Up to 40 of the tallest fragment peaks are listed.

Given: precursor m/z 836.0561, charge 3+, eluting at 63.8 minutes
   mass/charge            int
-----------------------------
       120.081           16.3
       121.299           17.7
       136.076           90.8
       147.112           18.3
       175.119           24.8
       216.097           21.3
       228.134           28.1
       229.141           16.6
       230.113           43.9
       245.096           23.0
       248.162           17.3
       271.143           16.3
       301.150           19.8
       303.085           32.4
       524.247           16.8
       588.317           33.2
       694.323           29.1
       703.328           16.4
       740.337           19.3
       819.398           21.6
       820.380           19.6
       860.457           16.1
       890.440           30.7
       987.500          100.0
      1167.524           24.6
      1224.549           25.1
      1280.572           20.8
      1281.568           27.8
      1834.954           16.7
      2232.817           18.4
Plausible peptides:
- TQAGFGQNQPM(ox)SQQPPVTSEETK: strong, 90%
Molecular formula: C104H164N30O40S; Monoisotopic mass: 2505.1442 Da; Error: +0.9 ppm; Share of listed intensity explained: 33%; Protein: RNA polymerase II degradation factor 1 (KXV57_007049, A0A8H4HSN5); Residues: 773-795
Peaks accounted for: imm(F) (120.08), y1 (147.11), b2 (230.11), y2 (248.16), b3 (301.15), y6 (694.32), y8 (890.44), y9 (987.50)

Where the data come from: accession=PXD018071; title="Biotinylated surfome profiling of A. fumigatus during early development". Sampled organism(s): Aspergillus fumigatus CEA10. Sample conditions: strain: CEA10; extract: SDS buffer extract. Enzymatic digestion was performed using trypsin. Data acquired on Q Exactive HF.